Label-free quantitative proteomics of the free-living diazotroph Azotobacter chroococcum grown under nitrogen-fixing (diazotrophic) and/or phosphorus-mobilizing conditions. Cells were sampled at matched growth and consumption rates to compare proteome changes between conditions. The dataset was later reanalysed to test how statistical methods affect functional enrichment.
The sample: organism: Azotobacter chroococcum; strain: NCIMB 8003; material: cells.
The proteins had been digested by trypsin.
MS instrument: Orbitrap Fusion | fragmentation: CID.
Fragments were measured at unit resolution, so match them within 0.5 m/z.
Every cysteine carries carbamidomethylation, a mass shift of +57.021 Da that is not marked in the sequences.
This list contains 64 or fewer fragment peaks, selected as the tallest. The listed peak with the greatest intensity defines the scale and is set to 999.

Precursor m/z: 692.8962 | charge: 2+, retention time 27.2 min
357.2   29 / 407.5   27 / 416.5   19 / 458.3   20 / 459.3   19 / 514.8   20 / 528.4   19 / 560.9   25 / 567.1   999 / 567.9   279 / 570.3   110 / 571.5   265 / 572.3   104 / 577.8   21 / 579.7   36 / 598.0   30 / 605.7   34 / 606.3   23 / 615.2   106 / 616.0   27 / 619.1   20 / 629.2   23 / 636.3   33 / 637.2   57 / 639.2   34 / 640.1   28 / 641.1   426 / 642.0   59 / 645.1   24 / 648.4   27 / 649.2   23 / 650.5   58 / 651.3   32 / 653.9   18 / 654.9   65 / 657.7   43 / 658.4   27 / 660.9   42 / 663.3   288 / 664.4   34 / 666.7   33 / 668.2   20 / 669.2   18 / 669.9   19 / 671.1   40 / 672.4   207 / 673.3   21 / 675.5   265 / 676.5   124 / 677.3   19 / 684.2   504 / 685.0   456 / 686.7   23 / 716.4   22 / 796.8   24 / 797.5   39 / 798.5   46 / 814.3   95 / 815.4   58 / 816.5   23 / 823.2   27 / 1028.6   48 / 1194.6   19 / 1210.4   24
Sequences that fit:
#1 RAEGREDIAIVR 0.99
Share of listed intensity explained: 23%
Bond coverage: 5 of 11
Observed mass: 1383.778 Da
Order not fixed by the main ion series: A2-E3, G4-R5, E6-D7, A9-R12
Explained peaks: 684.2 -> parent-H2O++; 571.5 -> y_5; 570.3 -> b_5; 615.2 -> y_11++; 572.3 -> y_5 isotope; 814.3 -> b_7; 1028.6 -> y_9; 798.5 -> y_7-NH3; 357.2 -> b_3; 458.3 -> y_4